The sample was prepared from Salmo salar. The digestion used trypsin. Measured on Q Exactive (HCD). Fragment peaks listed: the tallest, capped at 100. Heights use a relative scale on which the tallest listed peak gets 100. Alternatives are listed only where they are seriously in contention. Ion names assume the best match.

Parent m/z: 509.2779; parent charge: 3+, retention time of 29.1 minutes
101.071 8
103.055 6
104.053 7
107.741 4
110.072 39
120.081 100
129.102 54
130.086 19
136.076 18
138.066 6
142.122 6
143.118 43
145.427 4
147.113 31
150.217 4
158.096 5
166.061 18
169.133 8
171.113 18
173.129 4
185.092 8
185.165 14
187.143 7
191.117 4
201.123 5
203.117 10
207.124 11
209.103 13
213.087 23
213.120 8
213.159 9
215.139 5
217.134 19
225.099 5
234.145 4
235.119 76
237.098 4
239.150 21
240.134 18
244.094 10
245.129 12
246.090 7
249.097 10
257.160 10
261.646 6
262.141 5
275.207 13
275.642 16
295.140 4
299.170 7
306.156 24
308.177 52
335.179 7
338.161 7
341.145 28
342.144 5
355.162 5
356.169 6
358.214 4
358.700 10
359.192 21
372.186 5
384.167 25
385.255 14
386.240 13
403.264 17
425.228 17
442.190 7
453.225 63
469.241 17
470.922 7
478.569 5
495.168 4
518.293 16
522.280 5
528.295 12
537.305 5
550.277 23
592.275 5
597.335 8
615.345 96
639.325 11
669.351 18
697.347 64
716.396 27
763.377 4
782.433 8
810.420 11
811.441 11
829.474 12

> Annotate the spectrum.
y1 = 147.113, y2 = 275.207, y3 = 403.264, y4 = 518.293, y5 = 615.345, y5 2+ = 308.177, y6 = 716.396, y6 2+ = 358.700, y7 = 829.474, y9 2+ = 537.305, b2 = 235.119, b3 = 306.156, b4 = 453.225, b5 = 550.277, b5 2+ = 275.642, b6 = 697.347, y1-H2O = 129.102, y1-NH3 = 130.086, y3-H2O = 385.255, y3-NH3 = 386.240, y5-H2O = 597.335, y5-H2O 2+ = 299.170, y9-H2O 2+ = 528.295, a2 = 207.124, a4 = 425.228, a5 = 522.280, a6 = 669.351, int(PD-CO) = 185.092, int(LT-CO) = 187.143, int(HA) = 209.103, int(PD) = 213.087, int(LT) = 215.139, int(FP-CO) = 217.134, int(DQ) = 244.094, int(FP) = 245.129, int(QK) = 257.160, int(PDQ) = 341.145, int(HAF) = 356.169, int(PFL) = 358.214, int(DQK) = 372.186, int(TPDQ) = 442.190, int(PDQK) = 469.241, imm. Q = 101.071, imm. H = 110.072, imm. F = 120.081

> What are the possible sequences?
PHAFPFLTPDQKK (0.99)

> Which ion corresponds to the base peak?
The signal at m/z 120.081 is annotated imm. F: the immonium ion of phenylalanine.

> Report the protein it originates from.
Fructose-bisphosphate aldolase A (B5DGM7), residues 2 to 14 (not unique: other genes encoding it, 2).

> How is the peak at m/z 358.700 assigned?
The signal at m/z 358.700 corresponds to y6 2+, namely the last 6 residues (TPDQKK), charge 2+.

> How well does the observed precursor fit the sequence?
Theoretical m/z = 509.2769, thus error = +1.9 ppm.